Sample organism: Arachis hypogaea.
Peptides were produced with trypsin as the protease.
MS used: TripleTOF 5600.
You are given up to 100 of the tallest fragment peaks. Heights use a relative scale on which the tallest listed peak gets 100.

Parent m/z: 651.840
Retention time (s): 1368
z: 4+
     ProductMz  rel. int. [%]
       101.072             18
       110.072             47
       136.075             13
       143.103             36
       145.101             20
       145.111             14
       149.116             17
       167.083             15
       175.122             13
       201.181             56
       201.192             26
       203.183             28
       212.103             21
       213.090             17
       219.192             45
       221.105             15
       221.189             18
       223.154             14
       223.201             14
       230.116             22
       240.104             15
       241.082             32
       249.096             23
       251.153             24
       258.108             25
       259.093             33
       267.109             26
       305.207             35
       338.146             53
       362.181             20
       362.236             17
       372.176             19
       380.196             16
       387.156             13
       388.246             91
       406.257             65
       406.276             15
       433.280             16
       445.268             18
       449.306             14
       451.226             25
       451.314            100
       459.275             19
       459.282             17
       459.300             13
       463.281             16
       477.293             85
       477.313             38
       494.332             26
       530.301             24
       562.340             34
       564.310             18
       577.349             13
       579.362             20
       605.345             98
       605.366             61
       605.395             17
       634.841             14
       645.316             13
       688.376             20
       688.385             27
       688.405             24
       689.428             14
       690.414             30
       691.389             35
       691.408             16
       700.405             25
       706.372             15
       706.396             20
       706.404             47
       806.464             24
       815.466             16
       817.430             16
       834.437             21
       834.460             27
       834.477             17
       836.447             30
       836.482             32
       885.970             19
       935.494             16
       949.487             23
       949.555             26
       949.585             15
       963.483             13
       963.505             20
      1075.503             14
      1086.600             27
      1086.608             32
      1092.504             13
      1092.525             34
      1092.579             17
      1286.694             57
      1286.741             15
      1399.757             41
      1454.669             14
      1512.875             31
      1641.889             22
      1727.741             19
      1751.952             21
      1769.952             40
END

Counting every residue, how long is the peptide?
Length: 17 residues.

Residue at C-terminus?
K, that is, lysine.

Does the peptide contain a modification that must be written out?
Yes, modified as follows: an iTRAQ 8-plex tag on the N-terminus and an iTRAQ 8-plex tag on K17.

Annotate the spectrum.
ion	m/z
y1+ +K[iTRAQ8plex]	451.314
y2+ +Q	579.362
y4+ +EQ	836.482
y5+ +L	949.555
y6+ +H	1086.608
y8+ +AE	1286.694
y9+ +L	1399.757
y9++	700.405
y10+ +L	1512.875
y11+ +E	1641.889
y12++ +E	885.970
b1+ +[iTRAQ8plex]-T	406.257
b2+ +A	477.293
b3+ +Q	605.366
b4+ +T	706.404
b5+ +Q	834.460
b6+ +E	963.505
b7+ +E	1092.525
b14++	949.487
y2-NH3+	562.340
y3-NH3+	690.414
y8-H2O++	634.841
y9-H2O++	691.389
b2-H2O+	459.282
b4-H2O+	688.385
b5-NH3+	817.430
b7-NH3+	1075.503
a2+	449.306
a3+	577.349
a5+	806.464
int(AEH)	338.146
int(EEL)	372.176
int(LAEH)	451.226
immonium H	110.072

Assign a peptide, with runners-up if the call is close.
[iTRAQ8plex]-TAQTQEELLAEHLEQQK[iTRAQ8plex]
Assignment confidence: 0.99
Alternative assignments: -